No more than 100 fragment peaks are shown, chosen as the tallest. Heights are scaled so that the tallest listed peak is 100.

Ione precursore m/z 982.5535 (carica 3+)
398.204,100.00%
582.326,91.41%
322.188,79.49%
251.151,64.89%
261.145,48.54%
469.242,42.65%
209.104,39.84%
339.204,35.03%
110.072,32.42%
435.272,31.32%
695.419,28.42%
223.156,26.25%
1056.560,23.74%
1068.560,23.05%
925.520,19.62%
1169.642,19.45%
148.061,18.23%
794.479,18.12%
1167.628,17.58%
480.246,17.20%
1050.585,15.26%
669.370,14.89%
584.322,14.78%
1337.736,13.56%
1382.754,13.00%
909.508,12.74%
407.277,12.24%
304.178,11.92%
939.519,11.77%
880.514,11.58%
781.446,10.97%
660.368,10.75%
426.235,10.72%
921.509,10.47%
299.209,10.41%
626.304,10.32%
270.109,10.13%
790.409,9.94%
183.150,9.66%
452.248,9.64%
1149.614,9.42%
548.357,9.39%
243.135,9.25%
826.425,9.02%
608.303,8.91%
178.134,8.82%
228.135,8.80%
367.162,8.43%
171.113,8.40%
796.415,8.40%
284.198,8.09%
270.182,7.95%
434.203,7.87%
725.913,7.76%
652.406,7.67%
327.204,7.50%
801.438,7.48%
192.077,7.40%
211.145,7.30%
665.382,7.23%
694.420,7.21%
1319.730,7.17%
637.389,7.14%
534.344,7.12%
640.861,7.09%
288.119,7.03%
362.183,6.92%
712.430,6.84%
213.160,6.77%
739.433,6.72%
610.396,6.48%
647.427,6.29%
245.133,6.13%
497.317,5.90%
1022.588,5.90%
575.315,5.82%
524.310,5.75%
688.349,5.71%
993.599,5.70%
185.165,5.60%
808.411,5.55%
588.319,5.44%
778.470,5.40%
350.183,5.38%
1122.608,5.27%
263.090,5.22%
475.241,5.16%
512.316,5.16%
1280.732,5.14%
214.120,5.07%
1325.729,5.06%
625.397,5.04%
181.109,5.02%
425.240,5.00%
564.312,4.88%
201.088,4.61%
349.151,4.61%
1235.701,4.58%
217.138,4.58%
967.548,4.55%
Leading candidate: EASPLQSLLEVLGLLGGVIMMVLIAHLE (99%)
Elemental formula: C134H229N31O38S2
Calculated mass: 2944.6381 Da
Precursor error: +0.2 ppm
Share of listed intensity explained: 71%
Protein: Zinc transporter SLC39A7 (SLC39A7, Q92504)
Residues: 442-469
Precursor neutral mass: 2944.639 Da
Peak identities:
ion	m/z
H immonium	110.072
y1	148.061
int LG	171.113
int AH-CO	181.109
int PL-CO	183.150
int VL-CO	185.165
b2	201.088
int AH	209.104
int PL	211.145
int VL	213.160
int GGV	214.120
int IM-CO	217.138
int HL-CO	223.156
int LGG	228.135
y2-H2O	243.135
int IM	245.133
int HL	251.151
y2	261.145
int MM	263.090
b3-H2O	270.109
int VLG	270.182
int LGL	284.198
b3	288.119
int IAH	322.188
int LGGV	327.204
y6-H2O 2+	339.204
b4-H2O	367.162
y3	398.204
int SPLQ	426.235
int LIAH	435.272
y4	469.242
int VIMM	475.241
b5-H2O	480.246
y5-H2O	564.312
y5	582.326
b6-H2O	608.303
int PLQSLL	652.406
y7	794.479
b8	826.425
b9-H2O	921.509
y8	925.520
b9	939.519
y9	1056.560
b10	1068.560
b11-H2O	1149.614
b11	1167.628
y10	1169.642
b13-H2O	1319.730
y12	1325.729
b13	1337.736
y13	1382.754

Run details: Origin (species): Homo sapiens. MS/MS fragmentation: HCD.